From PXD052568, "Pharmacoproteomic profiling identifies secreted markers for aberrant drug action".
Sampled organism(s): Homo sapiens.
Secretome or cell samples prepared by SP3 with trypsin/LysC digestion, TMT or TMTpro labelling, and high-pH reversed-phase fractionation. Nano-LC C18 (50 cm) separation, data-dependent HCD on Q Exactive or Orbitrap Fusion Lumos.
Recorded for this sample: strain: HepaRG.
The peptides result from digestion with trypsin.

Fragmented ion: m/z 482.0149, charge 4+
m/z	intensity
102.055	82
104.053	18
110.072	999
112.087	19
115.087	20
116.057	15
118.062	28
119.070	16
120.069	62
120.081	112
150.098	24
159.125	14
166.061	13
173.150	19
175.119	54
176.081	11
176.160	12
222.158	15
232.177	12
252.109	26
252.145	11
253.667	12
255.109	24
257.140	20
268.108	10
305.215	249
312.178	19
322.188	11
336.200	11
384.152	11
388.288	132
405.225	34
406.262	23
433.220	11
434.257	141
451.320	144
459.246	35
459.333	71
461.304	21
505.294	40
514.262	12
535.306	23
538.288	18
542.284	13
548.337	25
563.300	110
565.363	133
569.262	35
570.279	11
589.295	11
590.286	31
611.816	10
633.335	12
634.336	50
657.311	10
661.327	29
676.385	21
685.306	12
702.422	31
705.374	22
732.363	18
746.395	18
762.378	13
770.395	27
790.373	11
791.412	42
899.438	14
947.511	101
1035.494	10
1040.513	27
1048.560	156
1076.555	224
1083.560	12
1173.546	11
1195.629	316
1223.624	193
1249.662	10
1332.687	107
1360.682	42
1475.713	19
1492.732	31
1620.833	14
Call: (tmtpro)-EEIDREFHNK(tmtpro)
Chance of being right: 0.99
Theoretical neutral mass: 1924.0300 Da
Error: +0.3 ppm
Explained intensity: 73%
Bonds covered: 9 of 9
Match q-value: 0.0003
Source protein: Protein LSM14 homolog A (LSM14A, Q8ND56)
Location: 308-317
Species: Homo sapiens
Neutral mass: 1924.030 Da
Stretches of unproven order: none
Annotation: 102.055 is immonium E | 110.072 is immonium H | 112.087 is immonium R-NH3 | 120.081 is immonium F | 252.109 is int HN | 305.215 is intact tag | 406.262 is a1 | 433.220 is int REF | 434.257 is b1 | 451.320 is y1 | 514.262 is int EIDR | 535.306 is a2 | 548.337 is y2-NH3 | 563.300 is b2 | 565.363 is y2 | 570.279 is int REFH | 676.385 is b3 | 702.422 is y3 | 746.395 is y9(2+) | 791.412 is b4 | 947.511 is b5 | 1048.560 is a6 | 1076.555 is b6 | 1195.629 is a7 | 1223.624 is b7 | 1249.662 is y7 | 1332.687 is a8 | 1360.682 is b8